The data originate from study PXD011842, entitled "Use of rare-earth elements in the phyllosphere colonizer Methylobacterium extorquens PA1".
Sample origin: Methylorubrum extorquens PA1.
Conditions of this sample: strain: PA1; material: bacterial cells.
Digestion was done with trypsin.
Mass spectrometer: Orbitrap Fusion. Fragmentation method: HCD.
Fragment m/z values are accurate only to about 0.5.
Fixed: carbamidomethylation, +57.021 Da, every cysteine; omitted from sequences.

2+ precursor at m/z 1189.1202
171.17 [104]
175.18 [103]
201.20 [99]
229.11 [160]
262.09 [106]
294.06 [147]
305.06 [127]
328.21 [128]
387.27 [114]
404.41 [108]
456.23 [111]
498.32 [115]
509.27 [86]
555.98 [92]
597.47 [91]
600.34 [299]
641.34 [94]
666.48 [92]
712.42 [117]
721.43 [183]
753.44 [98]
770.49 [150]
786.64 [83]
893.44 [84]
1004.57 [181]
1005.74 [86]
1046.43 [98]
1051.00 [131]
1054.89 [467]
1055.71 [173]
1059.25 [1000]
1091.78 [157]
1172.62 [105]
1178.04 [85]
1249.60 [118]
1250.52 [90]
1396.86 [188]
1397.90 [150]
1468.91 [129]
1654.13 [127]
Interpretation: AVVPMVQGQAFASSPYGGSGVLVR (0.90)
PTMs: none; Chemical formula: C106H169N29O31S; Bonds covered: 10 of 23; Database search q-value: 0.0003; Precursor neutral mass: 2376.226 Da
Fragment annotation: 175.18 [y(1)], 387.27 [y(3)], 1004.57 [y(10)], 1091.78 [y(11)], 1249.60 [y(13)], 1396.86 [y(14)], 1054.89 [y(21)^2+], 171.17 [b(2)], 498.32 [b(5)], 597.47 [b(6)], 893.44 [b(9)-NH3], 1005.74 [y(10) iso1], 1250.52 [y(13) iso1], 1397.90 [y(14) iso1]